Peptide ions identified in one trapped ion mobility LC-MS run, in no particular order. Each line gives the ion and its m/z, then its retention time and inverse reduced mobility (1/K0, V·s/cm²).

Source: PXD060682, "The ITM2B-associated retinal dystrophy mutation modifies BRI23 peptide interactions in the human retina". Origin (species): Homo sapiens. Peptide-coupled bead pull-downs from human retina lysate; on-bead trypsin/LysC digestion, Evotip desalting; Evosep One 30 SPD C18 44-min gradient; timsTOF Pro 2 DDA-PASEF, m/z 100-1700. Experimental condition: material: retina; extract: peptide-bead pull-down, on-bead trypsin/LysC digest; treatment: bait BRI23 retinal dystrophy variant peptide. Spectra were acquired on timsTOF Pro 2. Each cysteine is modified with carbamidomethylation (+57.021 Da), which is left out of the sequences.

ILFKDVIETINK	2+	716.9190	35.0	1.034
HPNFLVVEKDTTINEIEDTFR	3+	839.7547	37.7	0.985
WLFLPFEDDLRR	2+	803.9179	42.1	1.089
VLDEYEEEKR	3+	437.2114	10.2	0.761
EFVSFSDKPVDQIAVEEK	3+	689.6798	30.0	0.930
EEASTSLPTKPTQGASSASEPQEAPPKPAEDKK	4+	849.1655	11.7	1.024
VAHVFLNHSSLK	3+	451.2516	13.6	0.776
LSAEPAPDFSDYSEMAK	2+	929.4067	29.6	1.137
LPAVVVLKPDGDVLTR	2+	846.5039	32.2	1.149
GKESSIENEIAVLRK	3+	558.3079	25.5	0.849
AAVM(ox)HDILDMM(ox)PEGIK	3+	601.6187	38.5	0.823
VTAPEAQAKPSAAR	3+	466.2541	7.5	0.820
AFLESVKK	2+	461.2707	12.4	0.818
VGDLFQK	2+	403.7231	16.9	0.751
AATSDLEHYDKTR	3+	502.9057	10.1	0.812
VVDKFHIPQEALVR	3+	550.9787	25.8	0.830
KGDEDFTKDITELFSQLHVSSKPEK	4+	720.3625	41.7	0.918
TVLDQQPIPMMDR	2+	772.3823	29.7	1.034
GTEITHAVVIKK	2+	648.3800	11.2	0.980
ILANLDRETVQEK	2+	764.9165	16.6	1.092
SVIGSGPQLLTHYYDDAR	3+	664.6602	32.2	0.900
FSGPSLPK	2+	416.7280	18.1	0.756
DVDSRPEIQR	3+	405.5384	9.0	0.751
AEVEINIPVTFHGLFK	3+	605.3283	40.9	0.904
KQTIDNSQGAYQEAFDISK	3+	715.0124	23.6	0.891
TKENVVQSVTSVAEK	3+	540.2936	19.8	0.854
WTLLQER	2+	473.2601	27.3	0.847
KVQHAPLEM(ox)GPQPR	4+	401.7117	11.9	0.753
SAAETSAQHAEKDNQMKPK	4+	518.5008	5.7	0.787
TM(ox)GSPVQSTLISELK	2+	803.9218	32.5	1.080
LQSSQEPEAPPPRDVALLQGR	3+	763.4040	24.3	0.916
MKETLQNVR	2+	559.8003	9.3	0.902
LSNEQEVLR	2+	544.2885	12.9	0.869